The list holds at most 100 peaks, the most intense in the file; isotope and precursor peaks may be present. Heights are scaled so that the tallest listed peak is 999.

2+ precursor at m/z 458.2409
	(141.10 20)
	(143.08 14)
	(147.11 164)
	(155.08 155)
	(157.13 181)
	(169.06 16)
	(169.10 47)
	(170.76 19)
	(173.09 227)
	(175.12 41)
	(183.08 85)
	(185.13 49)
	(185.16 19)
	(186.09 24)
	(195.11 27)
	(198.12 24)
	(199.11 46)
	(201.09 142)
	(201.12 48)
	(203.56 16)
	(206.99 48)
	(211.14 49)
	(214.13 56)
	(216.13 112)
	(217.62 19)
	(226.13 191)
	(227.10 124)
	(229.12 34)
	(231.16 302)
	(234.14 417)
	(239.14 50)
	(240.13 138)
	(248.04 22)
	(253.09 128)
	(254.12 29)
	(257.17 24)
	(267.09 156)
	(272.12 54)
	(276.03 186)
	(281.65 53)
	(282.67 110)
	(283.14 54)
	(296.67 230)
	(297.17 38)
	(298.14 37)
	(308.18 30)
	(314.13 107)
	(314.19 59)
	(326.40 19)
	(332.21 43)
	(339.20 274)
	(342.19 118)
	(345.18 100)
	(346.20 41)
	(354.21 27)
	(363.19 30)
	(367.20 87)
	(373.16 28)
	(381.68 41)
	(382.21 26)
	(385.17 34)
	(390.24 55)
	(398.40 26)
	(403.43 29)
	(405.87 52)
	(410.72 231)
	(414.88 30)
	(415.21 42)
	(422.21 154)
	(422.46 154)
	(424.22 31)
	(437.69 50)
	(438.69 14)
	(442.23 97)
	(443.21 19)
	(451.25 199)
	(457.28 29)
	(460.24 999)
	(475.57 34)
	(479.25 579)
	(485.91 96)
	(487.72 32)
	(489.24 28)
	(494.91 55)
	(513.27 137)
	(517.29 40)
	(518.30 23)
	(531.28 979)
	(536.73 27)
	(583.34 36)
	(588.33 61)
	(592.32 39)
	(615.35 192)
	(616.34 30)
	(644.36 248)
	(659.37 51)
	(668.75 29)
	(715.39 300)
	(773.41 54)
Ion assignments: [(147.11, "y1 +K"), (234.14, "y2 +S"), (363.19, "y3 +E"), (460.24, "y4 +P"), (531.28, "y5 +A"), (644.36, "y6 +I"), (715.39, "y7 +A"), (201.09, "b2 +EA"), (272.12, "b3 +A"), (216.13, "y2-H2O"), (345.18, "y3-H2O"), (442.23, "y4-H2O"), (443.21, "y4-NH3"), (513.27, "y5-H2O"), (183.08, "b2-H2O"), (367.20, "b4-H2O"), (173.09, "a2"), (143.08, "int(AA)"), (157.13, "int(AI-CO)"), (185.13, "int(AI)"), (199.11, "int(PE-CO)"), (227.10, "int(PE)"), (298.14, "int(APE)"), (314.13, "int(PES)"), (385.17, "int(APES)")]
Proposed sequence: EAAIAPESK, probability 99%
Molecular formula: C39H66N10O15; Precursor mass error: -4.0 ppm; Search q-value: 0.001; Order taken from the database: E1-A2

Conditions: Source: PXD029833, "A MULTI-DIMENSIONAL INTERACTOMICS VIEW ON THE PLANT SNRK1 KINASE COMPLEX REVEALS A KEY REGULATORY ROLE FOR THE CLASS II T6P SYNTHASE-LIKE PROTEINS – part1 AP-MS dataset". Organism(s): Arabidopsis thaliana. The study maps the protein interaction landscape of the plant SnRK1 kinase complex in Arabidopsis. This part holds affinity purification–mass spectrometry runs of GSrhino-tagged SnRK1 subunits and interactors, expressed in cell cultures or seedlings, with some experiments using DSP cross-linking or digitonin. Digestion: trypsin.